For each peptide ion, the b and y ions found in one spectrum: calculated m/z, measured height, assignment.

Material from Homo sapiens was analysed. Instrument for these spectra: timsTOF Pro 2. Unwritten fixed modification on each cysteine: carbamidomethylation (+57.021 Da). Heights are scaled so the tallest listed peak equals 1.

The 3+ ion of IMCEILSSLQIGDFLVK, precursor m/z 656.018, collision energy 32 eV
• 246.181 [0.662] [y2+]
• 339.695 [0.646] [y6++]
• 359.265 [0.708] [y3+]
• 460.266 [0.385] [y8++]
• 506.334 [0.800] [y4+]
• 534.205 [1.000] [b4+]
• 621.361 [0.584] [y5+]
• 647.289 [0.938] [b5+]
• 678.382 [0.923] [y6+]
• 760.373 [0.415] [b6+]
• 791.466 [0.769] [y7+]
• 919.525 [0.523] [y8+]
• 1032.609 [0.169] [y9+]
• 1119.641 [0.215] [y10+]

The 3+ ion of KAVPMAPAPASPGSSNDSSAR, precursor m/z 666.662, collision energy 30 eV
• 420.220 [0.172] [y4+]
• 489.218 [1.000] [y10++]
• 527.301 [0.172] [b5+]
• 532.734 [0.227] [y11++]
• 535.247 [0.266] [y5+]
• 598.338 [0.281] [b6+]
• 616.779 [0.492] [y13++]
• 649.290 [0.359] [y6+]
• 736.322 [0.164] [y7+]
• 766.428 [0.320] [b8+]
• 823.354 [0.086] [y8+]
• 880.375 [0.305] [y9+]
• 934.518 [0.242] [b10+]
• 977.428 [0.562] [y10+]
• 1064.460 [0.188] [y11+]
• 1232.550 [0.086] [y13+]

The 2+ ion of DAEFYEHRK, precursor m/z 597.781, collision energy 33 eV
• 316.114 [0.590] [b3+]
• 440.273 [0.833] [y3+]
• 569.315 [1.000] [y4+]
• 732.379 [0.526] [y5+]
• 879.447 [0.641] [y6+]
• 1008.490 [0.269] [y7+]